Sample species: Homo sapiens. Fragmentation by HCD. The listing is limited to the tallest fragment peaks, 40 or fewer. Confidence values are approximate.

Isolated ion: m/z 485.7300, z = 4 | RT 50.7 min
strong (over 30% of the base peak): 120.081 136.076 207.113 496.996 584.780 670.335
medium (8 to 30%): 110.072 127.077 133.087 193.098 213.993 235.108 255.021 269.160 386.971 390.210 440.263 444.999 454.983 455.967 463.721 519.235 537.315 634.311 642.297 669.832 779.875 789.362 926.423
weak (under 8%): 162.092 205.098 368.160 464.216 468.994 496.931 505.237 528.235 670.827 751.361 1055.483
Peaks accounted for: 110.072 is Imm-H, 120.081 is Imm-F, 136.076 is Imm-Y, 205.098 is FG internal, 207.113 is a2, 235.108 is b2, 368.160 is FGY internal, 390.210 is y3, 463.721 is y7^2, 505.237 is y4, 519.235 is y8-H2O^2, 528.235 is y8^2, 584.780 is y9^2, 634.311 is y10^2, 642.297 is y5, 669.832 is y11^2, 670.335 is y11^2 13C, 751.361 is y12^2, 779.875 is y13^2, 789.362 is y6, 926.423 is y7
Assignment: SFFGYAVLEHFHDNTR, probable, 90%
Mods: none | Elemental formula: C90H122N24O25 | Precursor mass error: -5.4 ppm | Matched intensity: 65% | Backbone bonds with an ion: 12 of 15 | Protein match: Integrin alpha-9 (ITGA9, Q13797) | Neutral mass: 1938.891 Da